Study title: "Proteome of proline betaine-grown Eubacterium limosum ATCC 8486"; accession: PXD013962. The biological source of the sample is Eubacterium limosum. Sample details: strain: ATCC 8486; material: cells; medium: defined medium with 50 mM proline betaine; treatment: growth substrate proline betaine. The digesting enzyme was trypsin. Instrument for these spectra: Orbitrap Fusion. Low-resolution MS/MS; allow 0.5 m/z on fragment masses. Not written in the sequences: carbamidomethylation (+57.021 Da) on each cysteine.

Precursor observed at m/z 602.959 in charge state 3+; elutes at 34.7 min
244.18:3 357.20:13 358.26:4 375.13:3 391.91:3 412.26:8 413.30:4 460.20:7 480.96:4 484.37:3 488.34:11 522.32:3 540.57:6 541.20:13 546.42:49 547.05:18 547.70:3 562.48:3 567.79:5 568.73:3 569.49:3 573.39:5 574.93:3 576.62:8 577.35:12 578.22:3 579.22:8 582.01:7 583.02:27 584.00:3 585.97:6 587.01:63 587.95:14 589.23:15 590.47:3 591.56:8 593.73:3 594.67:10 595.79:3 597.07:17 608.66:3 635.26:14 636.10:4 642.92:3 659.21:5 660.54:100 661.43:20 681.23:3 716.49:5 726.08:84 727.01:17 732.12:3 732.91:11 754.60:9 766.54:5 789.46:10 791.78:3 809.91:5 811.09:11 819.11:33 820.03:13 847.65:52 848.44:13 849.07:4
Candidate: IGWMFPDSLYLHGDR, probability 99%
Elemental formula: C84H119N21O22S
Theoretical neutral mass: 1805.8559 Da
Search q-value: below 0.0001
Residues whose order the peaks leave open: P6-D7, S8-R15
Explained peaks: 357.20: b3+; 358.26: b3+ 13C; 480.96: y8++; 488.34: b4+; 546.42: y13+++; 579.22: y5-H2O+; 587.01: y10++; 635.26: b5+; 636.10: b5+ 13C; 660.54: y11++; 726.08: y12++; 819.11: y13++; 847.65: y14++